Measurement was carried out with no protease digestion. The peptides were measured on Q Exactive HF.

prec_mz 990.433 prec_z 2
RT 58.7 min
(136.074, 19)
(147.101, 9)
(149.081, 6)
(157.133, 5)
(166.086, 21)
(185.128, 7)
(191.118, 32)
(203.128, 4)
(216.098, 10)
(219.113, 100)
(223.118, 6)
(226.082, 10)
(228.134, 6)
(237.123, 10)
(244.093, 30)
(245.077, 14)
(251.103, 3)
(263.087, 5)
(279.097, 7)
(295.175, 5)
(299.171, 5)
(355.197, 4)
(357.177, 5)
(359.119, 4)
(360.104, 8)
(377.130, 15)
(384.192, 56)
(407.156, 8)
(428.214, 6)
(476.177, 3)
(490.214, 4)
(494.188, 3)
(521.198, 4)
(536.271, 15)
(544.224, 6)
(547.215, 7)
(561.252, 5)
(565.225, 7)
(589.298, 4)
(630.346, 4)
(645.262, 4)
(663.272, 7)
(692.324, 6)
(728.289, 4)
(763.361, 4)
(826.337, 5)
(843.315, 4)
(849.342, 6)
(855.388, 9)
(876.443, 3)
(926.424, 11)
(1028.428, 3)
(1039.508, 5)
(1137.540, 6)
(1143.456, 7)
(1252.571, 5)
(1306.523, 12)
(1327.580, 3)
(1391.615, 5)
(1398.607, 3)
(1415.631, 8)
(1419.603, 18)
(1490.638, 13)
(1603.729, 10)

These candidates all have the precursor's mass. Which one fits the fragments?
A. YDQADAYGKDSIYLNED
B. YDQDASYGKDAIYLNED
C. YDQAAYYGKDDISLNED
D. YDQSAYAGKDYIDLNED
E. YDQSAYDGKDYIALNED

Selected: E, YDQSAYDGKDYIALNED. Compare the matched b and y ions: 8 for A, 12 for B, 7 for C, 12 for D and 19 for E.

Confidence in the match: 0.99
What each peak is: imm(Y) = 136.074, b12 = 1419.603, y3 = 377.130, y2-18 = 245.077, b13 = 1490.638, b11 = 1306.523, b14 = 1603.729, y3-17 = 360.104, b3 = 407.156, y12 = 1415.631, b5-18 = 547.215, b2 = 279.097, b5 = 565.225, b10 = 1143.456, y10 = 1137.540, y5-17 = 544.224, int(ALNE) = 428.214, y2 = 263.087, int(LNE) = 357.177, y5 = 561.252, a12 = 1391.615, int(ALN) = 299.171, y11 = 1252.571, y4 = 490.214, b7 = 843.315, y3-18 = 359.119, b6 = 728.289, b9 = 1028.428, b4-18 = 476.177, b4 = 494.188, y12-17 = 1398.607, a2 = 251.103